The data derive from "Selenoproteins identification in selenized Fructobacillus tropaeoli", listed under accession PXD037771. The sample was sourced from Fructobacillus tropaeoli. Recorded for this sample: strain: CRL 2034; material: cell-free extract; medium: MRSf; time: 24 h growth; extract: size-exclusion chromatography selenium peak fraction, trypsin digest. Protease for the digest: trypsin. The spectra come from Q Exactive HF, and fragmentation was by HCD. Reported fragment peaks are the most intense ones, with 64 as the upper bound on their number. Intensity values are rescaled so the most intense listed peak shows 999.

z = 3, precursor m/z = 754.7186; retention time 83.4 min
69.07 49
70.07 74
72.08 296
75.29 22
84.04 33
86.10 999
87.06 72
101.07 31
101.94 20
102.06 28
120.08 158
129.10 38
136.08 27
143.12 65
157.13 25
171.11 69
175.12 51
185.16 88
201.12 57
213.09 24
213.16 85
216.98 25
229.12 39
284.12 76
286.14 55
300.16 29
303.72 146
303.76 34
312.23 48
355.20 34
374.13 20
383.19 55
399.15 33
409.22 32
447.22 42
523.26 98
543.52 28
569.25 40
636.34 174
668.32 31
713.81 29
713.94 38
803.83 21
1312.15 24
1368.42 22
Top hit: VADPDAVFAIDIGDNIINSFR, 90%
Calculated monoisotopic mass: 2261.1328 Da
Mass error: +0.5 ppm
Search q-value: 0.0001
Identified fragments:
70.07 imm(P)
72.08 imm(V)
86.10 imm(L/I)
87.06 imm(N)
120.08 imm(F)
143.12 a2
171.11 b2
175.12 y1
201.12 ID-CO internal
213.09 DP internal
229.12 ID internal
284.12 ADP internal
286.14 b3
300.16 AID internal
355.20 a4
383.19 b4
399.15 ADPD internal
409.22 y3
523.26 y4
569.25 b6
636.34 y5
668.32 b7